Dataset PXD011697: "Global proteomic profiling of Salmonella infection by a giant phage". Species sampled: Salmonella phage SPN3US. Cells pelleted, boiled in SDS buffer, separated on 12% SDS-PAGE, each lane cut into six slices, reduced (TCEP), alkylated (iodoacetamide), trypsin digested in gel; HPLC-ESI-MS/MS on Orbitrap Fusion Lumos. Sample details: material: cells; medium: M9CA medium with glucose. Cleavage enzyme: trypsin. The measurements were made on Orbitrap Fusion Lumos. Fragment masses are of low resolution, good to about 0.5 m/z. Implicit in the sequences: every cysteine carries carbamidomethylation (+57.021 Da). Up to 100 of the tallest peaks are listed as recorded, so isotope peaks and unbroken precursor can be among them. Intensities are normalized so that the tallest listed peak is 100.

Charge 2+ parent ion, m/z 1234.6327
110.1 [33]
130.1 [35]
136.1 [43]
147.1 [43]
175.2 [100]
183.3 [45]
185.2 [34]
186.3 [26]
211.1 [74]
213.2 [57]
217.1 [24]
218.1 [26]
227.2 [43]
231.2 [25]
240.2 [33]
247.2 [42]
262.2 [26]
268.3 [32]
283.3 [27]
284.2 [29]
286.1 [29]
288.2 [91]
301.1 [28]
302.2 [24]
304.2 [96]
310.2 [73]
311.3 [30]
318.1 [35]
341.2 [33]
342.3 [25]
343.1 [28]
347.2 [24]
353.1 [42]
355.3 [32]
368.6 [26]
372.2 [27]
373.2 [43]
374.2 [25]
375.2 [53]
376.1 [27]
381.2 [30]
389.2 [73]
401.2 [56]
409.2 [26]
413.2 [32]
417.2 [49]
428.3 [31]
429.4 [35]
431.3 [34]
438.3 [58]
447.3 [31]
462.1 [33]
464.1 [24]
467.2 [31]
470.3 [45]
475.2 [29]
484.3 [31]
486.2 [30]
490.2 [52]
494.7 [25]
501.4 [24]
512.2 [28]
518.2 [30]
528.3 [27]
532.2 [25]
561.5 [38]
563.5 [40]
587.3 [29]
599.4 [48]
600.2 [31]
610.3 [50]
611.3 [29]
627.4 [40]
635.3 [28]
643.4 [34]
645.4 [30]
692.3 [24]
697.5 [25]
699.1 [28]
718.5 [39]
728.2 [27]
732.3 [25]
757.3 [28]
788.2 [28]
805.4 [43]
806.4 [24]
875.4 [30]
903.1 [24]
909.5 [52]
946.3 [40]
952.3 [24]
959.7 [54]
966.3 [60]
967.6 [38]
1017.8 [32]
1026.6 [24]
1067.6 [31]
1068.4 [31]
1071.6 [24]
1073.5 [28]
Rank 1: VM(+15.99)GLPIVQGDFPMTGPGPQELIR - almost certain
Modified residues: oxidation on M2 | Elemental formula: C110H178N28O32S2 | Mass error: -3.8 ppm | Intensity explained: 17% | Cleavages seen: 9 of 22 | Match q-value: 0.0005 | Protein's organism: Salmonella phage | Precursor neutral mass: 2467.251 Da
Fragment annotation:
175.2  y1
247.2  b2
286.1  b3-H2O
288.2  y2
304.2  b3
401.2  y3
417.2  b4
486.2  a5
627.4  b6
909.5  y8
1026.6  b10 or y19²⁺
1067.6  y10